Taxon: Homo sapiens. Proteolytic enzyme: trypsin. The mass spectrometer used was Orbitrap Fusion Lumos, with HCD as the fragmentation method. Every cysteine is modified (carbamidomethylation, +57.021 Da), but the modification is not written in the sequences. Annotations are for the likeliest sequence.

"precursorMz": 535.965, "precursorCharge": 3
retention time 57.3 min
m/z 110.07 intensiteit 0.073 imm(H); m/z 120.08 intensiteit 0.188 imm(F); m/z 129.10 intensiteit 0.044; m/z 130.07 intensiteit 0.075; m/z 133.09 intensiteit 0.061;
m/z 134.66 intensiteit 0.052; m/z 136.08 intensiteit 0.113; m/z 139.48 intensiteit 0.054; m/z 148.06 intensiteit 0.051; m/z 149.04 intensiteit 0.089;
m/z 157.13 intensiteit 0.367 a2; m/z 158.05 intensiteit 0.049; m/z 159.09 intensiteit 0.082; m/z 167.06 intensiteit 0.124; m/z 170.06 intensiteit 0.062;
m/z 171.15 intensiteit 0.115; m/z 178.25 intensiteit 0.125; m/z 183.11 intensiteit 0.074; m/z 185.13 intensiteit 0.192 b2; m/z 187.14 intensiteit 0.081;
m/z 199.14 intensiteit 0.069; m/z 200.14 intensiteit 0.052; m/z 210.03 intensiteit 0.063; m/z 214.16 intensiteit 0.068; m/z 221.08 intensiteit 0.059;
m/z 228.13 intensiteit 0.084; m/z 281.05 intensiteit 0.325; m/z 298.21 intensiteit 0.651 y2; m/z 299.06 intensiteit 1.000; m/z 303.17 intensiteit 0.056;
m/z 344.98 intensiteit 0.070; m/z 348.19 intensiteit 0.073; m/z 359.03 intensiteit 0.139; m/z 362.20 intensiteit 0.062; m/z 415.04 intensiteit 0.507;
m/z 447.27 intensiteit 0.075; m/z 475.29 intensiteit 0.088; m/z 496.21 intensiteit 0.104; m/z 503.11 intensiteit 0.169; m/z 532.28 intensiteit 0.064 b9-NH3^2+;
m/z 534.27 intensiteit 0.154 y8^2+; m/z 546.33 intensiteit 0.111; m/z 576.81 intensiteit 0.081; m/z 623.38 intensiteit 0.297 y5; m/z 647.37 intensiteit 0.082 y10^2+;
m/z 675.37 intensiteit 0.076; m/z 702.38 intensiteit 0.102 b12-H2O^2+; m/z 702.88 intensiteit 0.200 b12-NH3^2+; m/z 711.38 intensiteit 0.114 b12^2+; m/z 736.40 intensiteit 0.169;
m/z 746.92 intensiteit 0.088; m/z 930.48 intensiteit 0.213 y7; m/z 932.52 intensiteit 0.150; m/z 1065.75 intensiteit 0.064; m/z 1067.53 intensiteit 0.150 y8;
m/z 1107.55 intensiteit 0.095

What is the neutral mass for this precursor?
Computed: 1604.873 Da. Method: (m/z − 1.00728) × 3.

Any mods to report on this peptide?
Yes. Modification list: a heavy SILAC label on R13.

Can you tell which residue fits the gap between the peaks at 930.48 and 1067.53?
A residue mass of 137.06, that of histidine (H), matches the observed gap of 137.05.

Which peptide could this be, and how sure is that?
ALQLLHCFPLDIR[Label:13C(6)15N(4)], firm

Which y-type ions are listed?
y2, y5, y7, y8 and y10.

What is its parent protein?
Ubiquitin-like modifier-activating enzyme 6 (UBA6, A0AVT1), residues 715 to 727.

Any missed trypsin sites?
No missed sites.